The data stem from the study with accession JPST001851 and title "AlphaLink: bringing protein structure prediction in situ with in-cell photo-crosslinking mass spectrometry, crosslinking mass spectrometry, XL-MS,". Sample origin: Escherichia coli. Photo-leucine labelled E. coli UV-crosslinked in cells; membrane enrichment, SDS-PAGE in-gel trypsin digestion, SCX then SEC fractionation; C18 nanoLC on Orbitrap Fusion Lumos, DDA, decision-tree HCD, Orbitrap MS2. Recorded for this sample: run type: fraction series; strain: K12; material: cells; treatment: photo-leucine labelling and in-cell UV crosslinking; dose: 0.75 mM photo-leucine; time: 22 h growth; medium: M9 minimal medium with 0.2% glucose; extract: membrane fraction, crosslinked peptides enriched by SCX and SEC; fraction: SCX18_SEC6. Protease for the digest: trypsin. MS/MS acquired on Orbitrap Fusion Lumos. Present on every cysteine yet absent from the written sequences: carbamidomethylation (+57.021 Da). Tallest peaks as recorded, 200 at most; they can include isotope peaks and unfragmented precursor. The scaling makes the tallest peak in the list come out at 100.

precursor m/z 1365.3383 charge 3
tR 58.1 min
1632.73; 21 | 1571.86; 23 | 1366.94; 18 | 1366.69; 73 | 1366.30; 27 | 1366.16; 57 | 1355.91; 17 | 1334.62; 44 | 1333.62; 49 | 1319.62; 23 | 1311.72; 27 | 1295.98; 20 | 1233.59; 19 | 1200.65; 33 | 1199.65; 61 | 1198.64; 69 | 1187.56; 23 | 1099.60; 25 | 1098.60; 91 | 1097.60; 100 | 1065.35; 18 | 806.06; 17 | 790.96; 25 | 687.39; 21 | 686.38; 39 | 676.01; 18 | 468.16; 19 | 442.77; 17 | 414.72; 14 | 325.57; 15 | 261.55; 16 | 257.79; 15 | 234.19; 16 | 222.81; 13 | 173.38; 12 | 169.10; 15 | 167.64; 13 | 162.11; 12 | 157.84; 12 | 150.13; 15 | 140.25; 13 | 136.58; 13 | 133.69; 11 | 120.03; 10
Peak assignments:
internal PA 169.10
y6 686.38
y6 M+1 687.39
y11 1097.60
y11 M+1 1098.60
y11 M+2 1099.60
b11-H2O 1187.56
y12 1198.64
y12 M+1 1199.65
y12 M+2 1200.65
y13 1311.72
b12 1333.62
b12 M+1 1334.62
y15 1571.86
Sequences that fit: {"YVIGHLCSSSTQPASDIYEDEGILM(+15.99)ITPAATAPELTAR": "tentative"}